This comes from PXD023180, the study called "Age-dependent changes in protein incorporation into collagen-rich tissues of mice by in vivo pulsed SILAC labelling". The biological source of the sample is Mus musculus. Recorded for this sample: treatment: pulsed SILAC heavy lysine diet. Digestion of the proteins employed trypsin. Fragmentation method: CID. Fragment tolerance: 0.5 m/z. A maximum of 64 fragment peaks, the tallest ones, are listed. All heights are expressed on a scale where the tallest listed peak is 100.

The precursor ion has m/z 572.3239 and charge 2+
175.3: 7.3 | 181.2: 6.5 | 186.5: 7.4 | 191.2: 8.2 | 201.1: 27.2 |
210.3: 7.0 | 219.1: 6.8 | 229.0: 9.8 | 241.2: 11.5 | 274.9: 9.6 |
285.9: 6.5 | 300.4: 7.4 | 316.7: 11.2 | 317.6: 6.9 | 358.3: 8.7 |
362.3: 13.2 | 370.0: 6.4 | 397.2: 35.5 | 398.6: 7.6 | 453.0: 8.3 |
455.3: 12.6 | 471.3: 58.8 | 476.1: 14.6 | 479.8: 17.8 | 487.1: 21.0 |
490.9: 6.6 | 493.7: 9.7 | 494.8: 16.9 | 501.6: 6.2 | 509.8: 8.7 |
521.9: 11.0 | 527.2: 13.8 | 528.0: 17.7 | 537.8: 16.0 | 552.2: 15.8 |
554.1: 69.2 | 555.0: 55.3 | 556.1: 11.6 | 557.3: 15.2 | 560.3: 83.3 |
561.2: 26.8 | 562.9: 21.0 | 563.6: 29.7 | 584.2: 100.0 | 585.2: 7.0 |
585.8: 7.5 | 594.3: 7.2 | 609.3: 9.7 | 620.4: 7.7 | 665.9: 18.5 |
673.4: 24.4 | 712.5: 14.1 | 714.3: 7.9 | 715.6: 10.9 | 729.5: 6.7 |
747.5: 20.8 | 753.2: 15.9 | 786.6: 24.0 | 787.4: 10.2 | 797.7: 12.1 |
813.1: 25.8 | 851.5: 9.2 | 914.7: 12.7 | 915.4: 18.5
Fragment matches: 300.4 y(2); 397.2 y(3); 560.3 y(4); 673.4 y(5); 786.6 y(6); 915.4 y(7); 229.0 b(2); 358.3 b(3); 471.3 b(4); 584.2 b(5); 747.5 b(6); 729.5 b(6)-H2O; 201.1 a(2); 563.6 p-H2O++; 561.2 y(4) M+1; 585.2 b(5) M+1; 787.4 y(6) M+1
Peptide: DLELLYPFK[Label:13C(6)]
Posterior probability: 99%
Modified residues: a heavy SILAC label on K9 | Elemental formula: C50[13C]6H84N10O15 | Theoretical neutral mass: 1142.6319 Da | Precursor error: +1.2 ppm | Share of listed intensity explained: 44% | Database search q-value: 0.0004 | Protein match: Epoxide hydrolase 1 (Ephx1, Q9D379) | Location: 278-286 | Taxon: Mus musculus | Order not shown by the fragments: D1-L2, F8-K9